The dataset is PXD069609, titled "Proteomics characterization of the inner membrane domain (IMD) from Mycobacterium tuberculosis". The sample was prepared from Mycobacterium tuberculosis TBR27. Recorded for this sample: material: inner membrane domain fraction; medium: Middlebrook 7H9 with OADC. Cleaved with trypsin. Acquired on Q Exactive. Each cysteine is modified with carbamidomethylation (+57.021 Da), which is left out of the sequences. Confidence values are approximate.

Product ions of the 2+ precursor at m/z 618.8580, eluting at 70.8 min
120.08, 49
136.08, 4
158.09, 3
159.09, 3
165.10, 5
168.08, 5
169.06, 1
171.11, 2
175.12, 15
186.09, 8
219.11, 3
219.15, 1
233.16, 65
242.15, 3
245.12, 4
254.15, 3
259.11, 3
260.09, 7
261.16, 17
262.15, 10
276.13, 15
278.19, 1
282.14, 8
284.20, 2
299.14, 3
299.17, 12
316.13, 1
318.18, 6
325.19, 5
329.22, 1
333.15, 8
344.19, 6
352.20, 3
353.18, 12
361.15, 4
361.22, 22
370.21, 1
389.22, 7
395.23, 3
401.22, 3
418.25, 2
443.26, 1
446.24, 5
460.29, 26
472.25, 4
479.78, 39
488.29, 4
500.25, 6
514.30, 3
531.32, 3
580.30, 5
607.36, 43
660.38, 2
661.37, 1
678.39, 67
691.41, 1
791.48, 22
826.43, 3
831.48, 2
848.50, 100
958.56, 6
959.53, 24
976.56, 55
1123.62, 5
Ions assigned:
m/z 120.08: imm F
m/z 158.09: y1-NH3
m/z 171.11: internal-GL
m/z 175.12: y1
m/z 186.09: internal-QG
m/z 219.11: internal-AF
m/z 233.16: a2
m/z 242.15: internal-GLA
m/z 245.12: y2-NH3
m/z 261.16: b2
m/z 262.15: y2
m/z 276.13: internal-FQ
m/z 299.17: internal-QGL
m/z 318.18: internal-AFV
m/z 333.15: internal-FQG
m/z 344.19: y3-NH3
m/z 361.22: y3
m/z 370.21: internal-QGLA
m/z 389.22: b3
m/z 418.25: a4
m/z 443.26: y4-NH3
m/z 446.24: b4
m/z 460.29: y4
m/z 479.78: y9-H2O++
m/z 607.36: y5
m/z 660.38: y6-H2O
m/z 661.37: y6-H2O 13C
m/z 678.39: y6
m/z 791.48: y7
m/z 848.50: y8
m/z 959.53: y9-NH3
m/z 976.56: y9
m/z 1123.62: y10
Possible peptides:
* LFQGLAFVVSR	firm, 99%
Modifications: none; Calculated mass: 1235.7026 Da; Explained intensity: 85%; Cleavages seen: 10 of 10; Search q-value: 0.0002; Protein match: Putative cytochrome P450 138 (cyp138, P9WPM3); Protein positions: 25-35; Precursor neutral mass: 1235.701 Da; Order not shown by the fragments: none